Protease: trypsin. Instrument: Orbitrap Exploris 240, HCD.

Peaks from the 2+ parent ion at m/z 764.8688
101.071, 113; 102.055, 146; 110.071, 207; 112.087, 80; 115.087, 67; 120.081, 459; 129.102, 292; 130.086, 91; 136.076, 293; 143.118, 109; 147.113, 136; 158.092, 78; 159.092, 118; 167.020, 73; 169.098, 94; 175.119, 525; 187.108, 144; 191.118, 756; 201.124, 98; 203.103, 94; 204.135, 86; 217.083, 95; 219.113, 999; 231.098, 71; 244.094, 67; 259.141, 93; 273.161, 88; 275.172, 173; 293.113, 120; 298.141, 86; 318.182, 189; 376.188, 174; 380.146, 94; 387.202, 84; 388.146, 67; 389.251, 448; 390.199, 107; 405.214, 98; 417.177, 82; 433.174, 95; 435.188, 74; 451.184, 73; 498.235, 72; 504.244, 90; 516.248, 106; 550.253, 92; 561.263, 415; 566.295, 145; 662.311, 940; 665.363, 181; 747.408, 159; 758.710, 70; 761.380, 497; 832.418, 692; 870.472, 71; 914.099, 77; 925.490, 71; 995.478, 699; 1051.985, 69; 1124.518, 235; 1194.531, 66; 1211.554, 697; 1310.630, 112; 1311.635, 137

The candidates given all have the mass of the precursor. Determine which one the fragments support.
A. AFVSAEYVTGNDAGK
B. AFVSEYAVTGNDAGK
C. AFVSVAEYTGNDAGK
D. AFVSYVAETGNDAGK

Best fit: B

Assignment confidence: firm
Marked peaks:
y1: 147.113
y2: 204.135
y3: 275.172
y4: 390.199
y5: 504.244
y6: 561.263
y7: 662.311
y8: 761.380
y9: 832.418
y10: 995.478
y11: 1124.518
y12: 1211.554
y13: 1310.630
b2: 219.113
b3: 318.182
b4: 405.214
y1-H2O: 129.102
y1-NH3: 130.086
y2-NH3: 187.108
y12-NH3: 1194.531
b4-H2O: 387.202
b5-H2O: 516.248
a2: 191.118
int. VT: 201.124
int. SE: 217.083
int. DAG: 244.094
int. EY: 293.113
int. SEY: 380.146
int. TGND: 388.146
int. SEYA: 451.184
immonium E: 102.055
immonium F: 120.081
immonium Y: 136.076
y13 isotope: 1311.635